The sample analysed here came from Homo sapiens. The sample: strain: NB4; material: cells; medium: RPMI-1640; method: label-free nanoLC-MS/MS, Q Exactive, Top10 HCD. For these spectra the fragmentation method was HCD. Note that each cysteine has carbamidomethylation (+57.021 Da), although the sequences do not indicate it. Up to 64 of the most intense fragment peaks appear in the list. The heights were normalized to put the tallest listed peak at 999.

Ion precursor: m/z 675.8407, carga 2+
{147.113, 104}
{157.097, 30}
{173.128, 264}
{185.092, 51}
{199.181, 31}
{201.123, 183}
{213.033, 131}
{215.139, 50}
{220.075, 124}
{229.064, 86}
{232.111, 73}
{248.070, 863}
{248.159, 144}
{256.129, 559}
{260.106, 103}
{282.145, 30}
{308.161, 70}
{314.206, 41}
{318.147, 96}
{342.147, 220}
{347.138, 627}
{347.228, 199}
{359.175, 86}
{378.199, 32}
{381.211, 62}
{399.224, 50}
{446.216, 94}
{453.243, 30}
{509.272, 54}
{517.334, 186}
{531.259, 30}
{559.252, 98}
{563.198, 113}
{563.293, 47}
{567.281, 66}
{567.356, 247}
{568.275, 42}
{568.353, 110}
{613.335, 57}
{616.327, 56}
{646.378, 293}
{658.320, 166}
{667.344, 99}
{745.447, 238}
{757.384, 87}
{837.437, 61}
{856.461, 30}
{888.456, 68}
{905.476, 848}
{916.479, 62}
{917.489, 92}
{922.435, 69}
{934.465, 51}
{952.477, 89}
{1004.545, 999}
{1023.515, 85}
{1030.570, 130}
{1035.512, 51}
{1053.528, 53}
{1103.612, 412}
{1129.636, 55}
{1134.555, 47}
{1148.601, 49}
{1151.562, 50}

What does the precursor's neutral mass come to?
1349.667 Da, obtained as 2 × (m/z − 1.00728).

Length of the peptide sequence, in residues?
12 residues long.

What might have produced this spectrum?
SCVVCVEGIVTK
Certainty: 99%

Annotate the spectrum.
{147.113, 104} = y1
{157.097, 30} = n/a
{173.128, 264} = VT-CO internal
{185.092, 51} = n/a
{199.181, 31} = n/a
{201.123, 183} = VT internal
{213.033, 131} = n/a
{215.139, 50} = n/a
{220.075, 124} = a2
{229.064, 86} = n/a
{232.111, 73} = CV-CO internal
{248.070, 863} = b2
{248.159, 144} = y2
{256.129, 559} = n/a
{260.106, 103} = CV internal
{282.145, 30} = n/a
{308.161, 70} = n/a
{314.206, 41} = IVT internal
{318.147, 96} = n/a
{342.147, 220} = n/a
{347.138, 627} = b3
{347.228, 199} = y3
{359.175, 86} = CVV internal
{378.199, 32} = n/a
{381.211, 62} = n/a
{399.224, 50} = VEGI internal
{446.216, 94} = n/a
{453.243, 30} = y8^2
{509.272, 54} = n/a
{517.334, 186} = y5
{531.259, 30} = n/a
{559.252, 98} = n/a
{563.198, 113} = n/a
{563.293, 47} = n/a
{567.281, 66} = n/a
{567.356, 247} = n/a
{568.275, 42} = n/a
{568.353, 110} = n/a
{613.335, 57} = n/a
{616.327, 56} = n/a
{646.378, 293} = y6
{658.320, 166} = n/a
{667.344, 99} = n/a
{745.447, 238} = y7
{757.384, 87} = n/a
{837.437, 61} = n/a
{856.461, 30} = n/a
{888.456, 68} = y8-NH3
{905.476, 848} = y8
{916.479, 62} = n/a
{917.489, 92} = n/a
{922.435, 69} = n/a
{934.465, 51} = n/a
{952.477, 89} = n/a
{1004.545, 999} = y9
{1023.515, 85} = n/a
{1030.570, 130} = n/a
{1035.512, 51} = n/a
{1053.528, 53} = n/a
{1103.612, 412} = y10
{1129.636, 55} = n/a
{1134.555, 47} = n/a
{1148.601, 49} = n/a
{1151.562, 50} = n/a

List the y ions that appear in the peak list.
y1, y2, y3, y5, y6, y7, y8, y9 and y10.

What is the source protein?
DNA replication licensing factor MCM3 (MCM3, P25205), residues 122 to 133.

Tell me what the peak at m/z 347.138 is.
mz=347.138; ion=b3; description=the first 3 residues (SCV), charge 1+